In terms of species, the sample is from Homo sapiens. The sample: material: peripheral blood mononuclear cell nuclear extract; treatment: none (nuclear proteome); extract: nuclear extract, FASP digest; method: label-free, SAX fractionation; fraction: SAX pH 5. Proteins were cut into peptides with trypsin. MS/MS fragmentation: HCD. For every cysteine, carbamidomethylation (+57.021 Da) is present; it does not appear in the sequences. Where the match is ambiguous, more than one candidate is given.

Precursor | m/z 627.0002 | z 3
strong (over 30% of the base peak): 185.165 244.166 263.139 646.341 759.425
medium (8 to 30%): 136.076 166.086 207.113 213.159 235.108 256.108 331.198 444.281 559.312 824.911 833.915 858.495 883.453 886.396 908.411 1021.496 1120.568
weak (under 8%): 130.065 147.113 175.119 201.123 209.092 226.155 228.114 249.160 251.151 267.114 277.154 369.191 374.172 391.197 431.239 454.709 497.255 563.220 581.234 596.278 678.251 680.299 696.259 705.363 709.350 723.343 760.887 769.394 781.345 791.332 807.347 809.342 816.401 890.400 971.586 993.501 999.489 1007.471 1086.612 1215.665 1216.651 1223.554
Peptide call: IVEQGHEDLVLSDISPK (prob. 99%)
Elemental formula: C82H135N21O29 | Theoretical neutral mass: 1877.9735 Da | Error: +2.8 ppm | Species: Homo sapiens | Measured neutral mass: 1877.979 Da
Peaks accounted for: 147.113: y1; 185.165: a2; 201.123: int. LS; 213.159: b2; 226.155: y2-H2O; 244.166: y2; 331.198: y3; 444.281: y4; 454.709: b8 2+; 559.312: y5; 646.341: y6; 705.363: y13 2+; 709.350: b13-H2O 2+; 759.425: y7; 760.887: y14-NH3 2+; 769.394: y14 2+; 824.911: y15-H2O 2+; 833.915: y15 2+; 858.495: y8; 883.453: y16 2+; 890.400: b8-H2O; 908.411: b8; 971.586: y9; 993.501: a9; 1021.496: b9; 1086.612: y10; 1120.568: b10